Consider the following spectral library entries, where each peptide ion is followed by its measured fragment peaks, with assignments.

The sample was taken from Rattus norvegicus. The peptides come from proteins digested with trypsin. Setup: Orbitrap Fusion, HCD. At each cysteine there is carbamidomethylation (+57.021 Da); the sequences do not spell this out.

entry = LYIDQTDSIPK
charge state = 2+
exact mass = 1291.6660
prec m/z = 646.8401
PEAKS
(112.949,3)
(120.081,12)
(127.087,2)
(129.102,5) [y1-H2O]
(130.086,2) [y1-NH3]
(136.076,59) [immonium Y]
(147.113,6) [y1]
(175.119,2)
(201.123,2) [int(SI)]
(217.097,2)
(226.155,5) [y2-H2O]
(229.118,4) [int(ID)]
(244.096,4)
(244.165,48) [y2]
(245.093,2)
(249.160,100) [a2]
(262.119,15)
(277.155,57) [b2]
(345.140,3) [int(DQT)]
(357.178,4) [int(IDQ)]
(357.249,3) [y3]
(361.186,2)
(390.238,2) [b3]
(392.181,2) [int(YID)]
(399.188,2)
(422.201,3)
(444.282,7) [y4]
(460.167,4) [int(DQTD)]
(461.235,2)
(484.736,3)
(502.243,2)
(505.266,2) [b4]
(513.279,2)
(527.246,3)
(529.183,4)
(545.254,2)
(547.194,4)
(559.308,4) [y5]
(570.301,5)
(587.316,4)
(624.268,2)
(625.252,3)
(633.316,5)
(642.270,10)
(660.353,10) [y6]
(738.332,2)
(745.370,2)
(748.348,9)
(755.355,5)
(757.369,2)
(771.389,5) [y7-NH3]
(773.364,5)
(788.416,14) [y7]
(855.416,2)
(885.429,3) [y8-H2O]
(886.427,3) [y8-H2O M+1]
(903.440,55) [y8]
(918.420,3) [b8-H2O]
(934.427,14)
(998.519,3) [y9-H2O]
(999.506,2) [y9-NH3]
(1016.525,57) [y9]
(1033.498,6)
(1179.586,10) [y10]
Confidence in the match: 99%

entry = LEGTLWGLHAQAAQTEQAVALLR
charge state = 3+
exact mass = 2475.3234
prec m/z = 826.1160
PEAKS
(110.072,12) [immonium H]
(120.081,13)
(141.754,9)
(159.092,29) [immonium W]
(175.119,22) [y1]
(209.593,10)
(213.088,10)
(215.139,100) [a2]
(228.437,16)
(243.135,54) [b2]
(288.201,17) [y2]
(300.158,17) [b3]
(383.193,22) [b4-H2O]
(401.205,25) [b4]
(401.286,14) [y3]
(415.828,8)
(472.323,24) [y4]
(571.391,41) [y5]
(642.427,31) [y6]
(693.340,13)
(738.871,9) [b14++]
(770.487,58) [y7]
(794.322,22)
(803.932,20) [y15++]
(844.855,24)
(880.484,15) [y17-NH3++]
(888.990,26) [y17++]
(899.533,39) [y8]
(901.383,43)
(912.907,10)
(950.926,31)
(964.508,11)
(973.525,16) [y18-NH3++]
(974.013,16)
(982.033,48) [y18++]
(1000.575,53) [y9]
(1035.491,11)
(1038.566,35) [y19++]
(1043.986,20)
(1089.112,14) [y20++]
(1090.099,12)
(1109.091,20) [y21-NH3++]
(1117.618,70) [y21++]
(1118.104,92)
(1128.647,26) [y10]
(1174.066,12)
(1182.126,22) [y22++]
(1199.672,18) [y11]
(1209.024,16)
(1270.704,14) [y12]
(1348.689,10) [b13]
(1399.756,16)
(1469.803,18) [y14]
(1606.883,15) [y15]
Confidence in the match: 99%

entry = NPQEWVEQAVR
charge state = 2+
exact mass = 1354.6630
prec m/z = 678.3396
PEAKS
(120.081,24)
(127.039,10)
(129.102,9)
(145.050,10)
(159.091,12) [immonium W]
(171.076,14)
(175.119,26) [y1]
(177.102,35)
(184.108,12) [a2]
(195.076,15) [b2-NH3]
(205.098,6)
(212.103,14) [b2]
(226.119,25) [int(PQ)]
(233.096,12)
(258.109,8) [int(QE)]
(261.091,7)
(272.124,16)
(274.188,8) [y2]
(305.124,7)
(306.108,16)
(322.151,9) [b3-H2O]
(323.135,26) [b3-NH3]
(340.160,19) [b3]
(345.227,13) [y3]
(355.161,17) [int(PQE)]
(452.177,15) [b4-NH3]
(457.739,6)
(469.203,14) [b4]
(473.284,18) [y4]
(478.922,7)
(484.921,11)
(497.261,7)
(563.786,20) [y9-H2O++]
(576.311,17)
(582.316,7)
(591.319,31)
(602.326,62) [y5]
(611.300,8)
(612.306,16) [y10-H2O++]
(612.803,18) [y10-NH3++]
(621.316,61) [y10++]
(641.847,6)
(652.306,7)
(652.797,14)
(655.284,6) [b5]
(661.315,18)
(669.333,10) [parent-H2O++]
(669.825,13) [parent-NH3++]
(701.393,66) [y6]
(711.865,12)
(712.380,9)
(717.874,18)
(726.874,37)
(735.884,9)
(744.891,9)
(852.442,10)
(853.435,7)
(887.473,100) [y7]
(914.475,9)
(932.484,7)
(998.508,14) [y8-H2O]
(1016.514,99) [y8]
(1127.553,16) [y9-NH3]
(1144.577,35) [y9]
Confidence in the match: 99%

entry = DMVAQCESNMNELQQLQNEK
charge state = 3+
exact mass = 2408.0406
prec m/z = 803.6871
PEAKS
(129.102,14) [y1-H2O]
(136.075,18)
(147.113,15) [y1]
(171.077,18)
(171.113,12) [int(VA)]
(213.087,22)
(219.080,69) [a2]
(226.117,11)
(228.439,13)
(242.149,18) [int(LQ)]
(244.094,12) [int(NE)]
(244.166,27)
(247.074,100) [b2]
(258.145,12) [y2-H2O]
(272.174,10)
(300.172,12)
(327.173,13)
(346.142,65) [b3]
(370.209,19) [int(LQQ)]
(373.172,11) [y3-NH3]
(390.203,40) [y3]
(417.180,23) [b4]
(435.231,15) [y7-H2O++]
(489.172,11) [int(AQCE)]
(498.226,11)
(499.226,23)
(500.236,22)
(501.234,31) [y4-NH3]
(504.282,91)
(518.258,46) [y4]
(545.237,14) [b5]
(612.310,11)
(613.312,17) [y10-H2O++]
(631.340,60) [y5]
(687.837,10) [y11++]
(705.267,16) [b6]
(725.351,9)
(742.378,22) [y6-NH3]
(759.398,71) [y6]
(761.388,9)
(794.400,11)
(794.893,14)
(853.424,10)
(869.451,11) [y7-H2O]
(870.426,40) [y7-NH3]
(887.461,81) [y7]
(888.450,24)
(990.500,11)
(992.505,25)
(993.517,51)
(994.518,66)
(1000.543,36) [y8]
(1001.555,36)
(1035.390,12) [b9]
(1104.514,10)
(1129.596,18) [y9]
(1165.606,13)
(1166.425,12) [b10]
(1178.499,13)
(1202.913,10)
(1243.624,26) [y10]
(1279.637,12)
(1280.642,20)
(1409.508,16) [b12]
Confidence in the match: 99%

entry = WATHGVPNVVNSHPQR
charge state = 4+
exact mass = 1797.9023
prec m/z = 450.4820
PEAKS
(110.071,21) [immonium H]
(120.081,9)
(129.102,27) [int(GV-CO)]
(130.065,7)
(132.081,19)
(136.076,6)
(157.097,14) [int(GV)]
(157.134,7)
(159.091,32) [immonium W]
(170.060,29)
(175.118,13) [y1]
(185.165,22)
(186.124,12) [int(NV-CO)]
(187.108,7)
(199.181,7)
(212.103,24) [int(PN)]
(213.159,39)
(214.118,7) [int(NV)]
(215.102,12)
(233.164,7)
(240.106,10)
(268.616,15)
(287.650,13)
(304.153,20) [y5-NH3++]
(311.172,13) [int(VPN)]
(312.665,16) [y5++]
(338.206,25)
(344.193,12)
(360.692,7)
(369.685,21) [y6++]
(377.528,7)
(383.203,42) [y10+++]
(400.231,48) [y3]
(419.218,25) [y7++]
(468.751,14) [y8++]
(473.246,34)
(479.205,9)
(496.228,7) [b4]
(517.265,7) [y9-NH3++]
(525.774,15) [y9++]
(536.225,17)
(538.281,6) [y15+++]
(538.615,9) [y15+++ M+1]
(545.760,24)
(546.254,6)
(553.249,9) [b5]
(565.787,9) [y10-NH3++]
(574.296,100) [y10++]
(607.298,7) [y5-NH3]
(619.300,13)
(619.794,8)
(624.318,22) [y5]
(635.291,16)
(643.350,33)
(652.321,16) [b6]
(684.358,17)
(687.379,22)
(738.362,37) [y6]
(742.431,13)
(799.386,16)
(837.432,17) [y7]
(847.415,9)
(863.412,6) [b8]
(936.502,7) [y8]
Confidence in the match: 99%